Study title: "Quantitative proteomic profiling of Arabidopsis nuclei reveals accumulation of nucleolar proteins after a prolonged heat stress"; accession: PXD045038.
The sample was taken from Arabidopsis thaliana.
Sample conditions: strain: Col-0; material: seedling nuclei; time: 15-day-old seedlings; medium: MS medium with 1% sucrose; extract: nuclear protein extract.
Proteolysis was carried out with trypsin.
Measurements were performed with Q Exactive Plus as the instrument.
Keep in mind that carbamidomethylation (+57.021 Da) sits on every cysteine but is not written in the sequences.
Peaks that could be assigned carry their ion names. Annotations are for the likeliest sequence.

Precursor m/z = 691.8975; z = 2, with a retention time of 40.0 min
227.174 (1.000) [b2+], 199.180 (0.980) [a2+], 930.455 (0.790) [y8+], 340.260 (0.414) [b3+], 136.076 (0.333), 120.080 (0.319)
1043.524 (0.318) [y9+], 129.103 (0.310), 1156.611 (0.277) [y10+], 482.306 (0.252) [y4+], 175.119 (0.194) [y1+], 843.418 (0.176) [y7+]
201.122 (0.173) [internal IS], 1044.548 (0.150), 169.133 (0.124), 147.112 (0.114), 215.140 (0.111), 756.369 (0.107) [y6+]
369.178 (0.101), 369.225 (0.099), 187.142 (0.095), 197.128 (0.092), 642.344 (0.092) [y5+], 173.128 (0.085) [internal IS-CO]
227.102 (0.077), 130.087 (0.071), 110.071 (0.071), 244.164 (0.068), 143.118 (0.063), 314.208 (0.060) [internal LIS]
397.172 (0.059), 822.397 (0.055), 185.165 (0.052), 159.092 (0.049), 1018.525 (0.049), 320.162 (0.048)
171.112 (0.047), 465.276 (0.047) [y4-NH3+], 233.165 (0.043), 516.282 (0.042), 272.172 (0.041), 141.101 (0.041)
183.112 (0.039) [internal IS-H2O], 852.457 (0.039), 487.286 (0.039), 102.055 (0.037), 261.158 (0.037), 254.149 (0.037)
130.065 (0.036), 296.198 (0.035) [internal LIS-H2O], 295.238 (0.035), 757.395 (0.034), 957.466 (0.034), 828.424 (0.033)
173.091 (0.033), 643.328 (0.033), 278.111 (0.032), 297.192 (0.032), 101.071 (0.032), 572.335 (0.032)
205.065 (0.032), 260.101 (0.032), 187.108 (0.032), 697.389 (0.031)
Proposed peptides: {"LILISSNCPPLR": "99%"}
PTMs: only the fixed ones
Calculated monoisotopic mass: 1381.7752 Da
Share of listed intensity explained: 60%
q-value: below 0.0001
Neutral mass: 1381.780 Da